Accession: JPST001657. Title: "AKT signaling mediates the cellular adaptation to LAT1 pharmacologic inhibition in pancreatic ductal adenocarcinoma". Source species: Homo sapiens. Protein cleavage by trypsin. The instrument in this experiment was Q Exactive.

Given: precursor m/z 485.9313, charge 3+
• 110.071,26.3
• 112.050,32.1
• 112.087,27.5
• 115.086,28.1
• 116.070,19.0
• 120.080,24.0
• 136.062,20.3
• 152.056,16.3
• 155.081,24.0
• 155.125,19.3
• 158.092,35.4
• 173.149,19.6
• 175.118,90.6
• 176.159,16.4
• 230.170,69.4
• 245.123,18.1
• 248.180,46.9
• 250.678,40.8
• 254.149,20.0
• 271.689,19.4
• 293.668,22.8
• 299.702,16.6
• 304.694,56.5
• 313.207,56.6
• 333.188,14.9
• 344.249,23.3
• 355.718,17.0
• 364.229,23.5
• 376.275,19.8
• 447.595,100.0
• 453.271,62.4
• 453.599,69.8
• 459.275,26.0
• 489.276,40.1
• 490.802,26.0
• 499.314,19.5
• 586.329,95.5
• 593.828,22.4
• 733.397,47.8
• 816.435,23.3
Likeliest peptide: [TMT6plex]-RRT[Phospho]FPGVASR 99%
Modifications: a TMT 6/10/11-plex tag on the N-terminus and phosphorylation on T3
Calculated monoisotopic mass: 1454.7710 Da
Explained intensity: 48%
Bonds covered: 6 of 9
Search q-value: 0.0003
From protein: Cell division cycle-associated protein 7 (CDCA7, Q9BWT1)
Protein positions: 161-170
Order not fixed by the main ion series: R1-R2, G6-V7, A8-S9
Marked peaks: imm R-NH3 (112.087), imm F (120.080), y1-NH3 (158.092), y1 (175.118), whole tag (230.170), y2-NH3 (245.123), PGV internal (254.149), b2++ (271.689), y6++ (293.668), b3-H3PO4++ (313.207), y3 (333.188), precursor-H3PO4+++ (453.271), y5 (489.276), y6 (586.329), y7 (733.397), y8-H3PO4 (816.435)